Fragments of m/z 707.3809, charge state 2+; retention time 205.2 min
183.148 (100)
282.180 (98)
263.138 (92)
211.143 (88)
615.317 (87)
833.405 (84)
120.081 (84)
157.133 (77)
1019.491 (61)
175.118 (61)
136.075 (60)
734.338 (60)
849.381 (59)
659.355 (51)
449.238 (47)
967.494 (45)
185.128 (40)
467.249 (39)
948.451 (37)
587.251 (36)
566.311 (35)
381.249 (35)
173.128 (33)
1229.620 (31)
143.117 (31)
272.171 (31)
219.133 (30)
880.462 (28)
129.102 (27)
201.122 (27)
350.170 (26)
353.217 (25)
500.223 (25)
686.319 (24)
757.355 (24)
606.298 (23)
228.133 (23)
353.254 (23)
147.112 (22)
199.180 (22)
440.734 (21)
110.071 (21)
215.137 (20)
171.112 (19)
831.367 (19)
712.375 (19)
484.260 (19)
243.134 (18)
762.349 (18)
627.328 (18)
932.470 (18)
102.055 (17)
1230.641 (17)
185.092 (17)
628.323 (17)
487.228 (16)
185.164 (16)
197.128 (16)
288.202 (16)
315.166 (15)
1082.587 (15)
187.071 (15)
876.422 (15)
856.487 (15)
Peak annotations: 263.138: y2 +PF, 350.170: y3 +S, 487.228: y4 +H, 762.349: y7 +GAF, 849.381: y8 +S, 948.451: y9 +V, 1019.491: y10 +A, 1229.620: y12 +PL, 615.317: y12^2+, 185.128: b2 +AI, 282.180: b3 +P, 831.367: y8-H2O, 157.133: a2, 315.166: AVSG internal, 381.249: PLAV internal, 110.071: immonium H, 120.081: immonium F
Possible peptides:
  AIPLAVSGAFHSPF - 99%
Molecular formula: C68H100N16O17
Calculated monoisotopic mass: 1412.7452 Da
Precursor error: +1.4 ppm
Matched intensity: 36%
Bonds covered: 9 of 13
Peptide ends: one end was not made by the enzyme

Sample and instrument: Digestion protease: trypsin. Mass spectrometer: Q Exactive. Fragmentation method: HCD.